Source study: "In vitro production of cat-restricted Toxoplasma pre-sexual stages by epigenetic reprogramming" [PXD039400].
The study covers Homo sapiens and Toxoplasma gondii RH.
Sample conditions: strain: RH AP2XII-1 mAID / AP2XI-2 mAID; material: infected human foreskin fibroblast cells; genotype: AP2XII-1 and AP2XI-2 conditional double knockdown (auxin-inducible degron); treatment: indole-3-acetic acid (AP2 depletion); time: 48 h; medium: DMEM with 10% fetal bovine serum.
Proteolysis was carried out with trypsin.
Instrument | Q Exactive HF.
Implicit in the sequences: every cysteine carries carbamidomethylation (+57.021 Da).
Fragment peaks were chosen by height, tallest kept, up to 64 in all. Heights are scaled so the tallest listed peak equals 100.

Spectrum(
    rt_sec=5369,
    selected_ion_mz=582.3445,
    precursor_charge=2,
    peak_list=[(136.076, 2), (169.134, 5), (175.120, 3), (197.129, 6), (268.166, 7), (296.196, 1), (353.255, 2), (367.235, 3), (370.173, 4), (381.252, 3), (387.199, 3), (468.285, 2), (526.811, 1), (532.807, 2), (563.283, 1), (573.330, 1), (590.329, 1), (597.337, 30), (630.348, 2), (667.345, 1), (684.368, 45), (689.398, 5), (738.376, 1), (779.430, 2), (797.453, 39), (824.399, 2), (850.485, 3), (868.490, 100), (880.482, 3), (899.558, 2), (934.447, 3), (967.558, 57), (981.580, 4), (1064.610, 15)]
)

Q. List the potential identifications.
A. VPVALSPLPDR
ID confidence: almost certain, 99%
Other contenders: none

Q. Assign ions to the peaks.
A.
| m/z | ion |
|---|---|
| 169.134 | a2 |
| 175.120 | y1 |
| 197.129 | b2 |
| 268.166 | PVA internal |
| 296.196 | b3 |
| 367.235 | b4 |
| 370.173 | y3-NH3 |
| 381.252 | PVAL internal |
| 387.199 | y3 |
| 468.285 | PVALS internal |
| 532.807 | y10^2+ |
| 597.337 | y5 |
| 667.345 | y6-NH3 |
| 684.368 | y6 |
| 797.453 | y7 |
| 850.485 | y8-H2O |
| 868.490 | y8 |
| 967.558 | y9 |
| 1064.610 | y10 |